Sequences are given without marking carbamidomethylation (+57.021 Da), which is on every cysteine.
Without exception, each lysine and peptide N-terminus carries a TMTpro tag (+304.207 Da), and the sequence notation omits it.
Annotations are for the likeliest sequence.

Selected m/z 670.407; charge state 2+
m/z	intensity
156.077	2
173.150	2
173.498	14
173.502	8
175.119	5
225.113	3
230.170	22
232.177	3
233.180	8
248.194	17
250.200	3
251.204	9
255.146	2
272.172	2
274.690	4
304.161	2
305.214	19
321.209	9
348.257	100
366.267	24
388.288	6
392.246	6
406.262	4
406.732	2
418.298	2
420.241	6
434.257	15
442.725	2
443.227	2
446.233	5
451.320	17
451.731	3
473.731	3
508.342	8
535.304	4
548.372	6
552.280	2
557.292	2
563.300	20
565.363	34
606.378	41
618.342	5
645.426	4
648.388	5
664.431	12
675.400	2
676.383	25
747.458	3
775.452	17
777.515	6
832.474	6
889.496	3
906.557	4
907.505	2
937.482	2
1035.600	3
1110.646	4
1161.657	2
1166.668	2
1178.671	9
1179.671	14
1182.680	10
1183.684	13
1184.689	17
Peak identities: whole tag (305.214), a(1) (406.262), b(1) (434.257), y(1) (451.320), y(2) (508.342), a(2) (535.304), b(2) (563.300), y(3) (565.363), a(3) (648.388), y(4) (664.431), b(3) (676.383), a(4) (747.458), b(4) (775.452), y(5) (777.515), b(5) (832.474), b(6) (889.496), y(6) (906.557)
Candidate: EELVGGK, 0.99
Mods: only the fixed ones; Explained intensity: 33%; Cleavages seen: 6 of 6; Stretches of unproven order: none

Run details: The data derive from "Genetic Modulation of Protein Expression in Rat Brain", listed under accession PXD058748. The sample was prepared from Rattus norvegicus. Conditions of this sample: material: whole brain. The digestion used trypsin. The instrument in this experiment was Orbitrap Fusion; ions were fragmented by HCD.